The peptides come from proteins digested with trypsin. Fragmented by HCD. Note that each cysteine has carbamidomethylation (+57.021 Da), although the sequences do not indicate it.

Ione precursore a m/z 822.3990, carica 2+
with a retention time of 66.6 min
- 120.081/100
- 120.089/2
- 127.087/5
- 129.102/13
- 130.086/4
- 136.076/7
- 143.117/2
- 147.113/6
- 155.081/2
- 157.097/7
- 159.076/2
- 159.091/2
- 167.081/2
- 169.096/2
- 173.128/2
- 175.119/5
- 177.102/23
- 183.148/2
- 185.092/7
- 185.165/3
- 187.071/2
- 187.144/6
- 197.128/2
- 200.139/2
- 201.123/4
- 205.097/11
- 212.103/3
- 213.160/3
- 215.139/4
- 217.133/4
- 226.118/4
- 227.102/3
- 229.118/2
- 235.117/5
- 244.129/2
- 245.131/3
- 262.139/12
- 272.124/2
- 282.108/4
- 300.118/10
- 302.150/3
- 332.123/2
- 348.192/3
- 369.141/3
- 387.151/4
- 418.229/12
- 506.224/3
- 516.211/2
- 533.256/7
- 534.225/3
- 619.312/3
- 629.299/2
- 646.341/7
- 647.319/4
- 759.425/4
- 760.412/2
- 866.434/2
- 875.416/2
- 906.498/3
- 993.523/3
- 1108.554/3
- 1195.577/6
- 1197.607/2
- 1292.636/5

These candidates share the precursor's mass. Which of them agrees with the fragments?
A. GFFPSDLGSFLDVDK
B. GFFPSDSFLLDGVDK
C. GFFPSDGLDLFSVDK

Chosen: B (GFFPSDSFLLDGVDK). Matched b and y ions by option: 7 for A, 12 for B and 7 for C.

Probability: 0.99
Fragment assignments:
  120.08 immonium F
  129.10 y1-H2O
  130.09 y1-NH3
  147.11 y1
  157.10 internal-GV
  167.08 internal-PS-H2O
  177.10 a2
  185.09 internal-PS
  201.12 internal-LD-CO
  205.10 b2
  217.13 internal-FP-CO
  229.12 internal-LD
  244.13 y2-H2O
  245.13 internal-FP
  262.14 y2
  272.12 internal-DGV
  282.11 internal-PSD-H2O
  300.12 internal-PSD
  348.19 internal-SFL
  387.15 internal-PSDS
  418.23 y4
  533.26 y5
  646.34 y6
  759.43 y7
  906.50 y8
  993.52 y9
  1108.55 y10
  1195.58 y11
  1292.64 y12